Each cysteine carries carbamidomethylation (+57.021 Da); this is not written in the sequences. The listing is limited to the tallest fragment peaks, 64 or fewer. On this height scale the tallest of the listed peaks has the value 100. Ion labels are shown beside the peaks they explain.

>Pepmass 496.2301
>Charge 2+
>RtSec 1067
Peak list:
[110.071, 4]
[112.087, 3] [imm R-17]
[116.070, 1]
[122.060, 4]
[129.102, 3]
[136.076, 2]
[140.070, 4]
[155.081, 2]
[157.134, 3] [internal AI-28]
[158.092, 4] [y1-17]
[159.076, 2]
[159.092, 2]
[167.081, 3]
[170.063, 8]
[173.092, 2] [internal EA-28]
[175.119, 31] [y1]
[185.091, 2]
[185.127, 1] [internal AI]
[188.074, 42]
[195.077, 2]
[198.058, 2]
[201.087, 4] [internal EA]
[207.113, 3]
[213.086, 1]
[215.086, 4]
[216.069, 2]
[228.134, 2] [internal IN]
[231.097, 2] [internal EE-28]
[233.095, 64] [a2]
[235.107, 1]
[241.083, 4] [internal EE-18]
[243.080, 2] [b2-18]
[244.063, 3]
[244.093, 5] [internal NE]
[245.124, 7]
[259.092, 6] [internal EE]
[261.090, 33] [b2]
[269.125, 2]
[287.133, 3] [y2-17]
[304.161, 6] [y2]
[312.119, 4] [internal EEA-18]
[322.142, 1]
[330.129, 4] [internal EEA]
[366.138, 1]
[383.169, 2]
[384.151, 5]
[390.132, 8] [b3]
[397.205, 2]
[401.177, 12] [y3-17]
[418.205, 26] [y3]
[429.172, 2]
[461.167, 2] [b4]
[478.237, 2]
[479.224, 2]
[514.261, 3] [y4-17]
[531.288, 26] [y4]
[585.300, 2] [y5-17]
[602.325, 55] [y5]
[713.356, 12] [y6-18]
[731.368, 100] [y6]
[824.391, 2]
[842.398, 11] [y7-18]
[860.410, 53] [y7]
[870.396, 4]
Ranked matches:
* MEEAINER (0.99)
Modifications: none
Molecular formula: C39H66N12O16S
Theoretical neutral mass: 990.4440 Da
Precursor mass error: +1.6 ppm
Cleavages seen: 7 of 7
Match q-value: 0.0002
Taxon: Homo sapiens
Observed mass: 990.446 Da
Specificity: one end was not made by the enzyme

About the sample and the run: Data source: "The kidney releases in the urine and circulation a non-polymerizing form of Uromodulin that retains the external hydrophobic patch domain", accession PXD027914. Organism(s): Homo sapiens. Sample conditions: material: urine; method: Orbitrap Exploris 480, FAIMS 3 compensation voltages, 180 min gradient. Peptides were generated by digestion with trypsin. Fragmentation was done with HCD.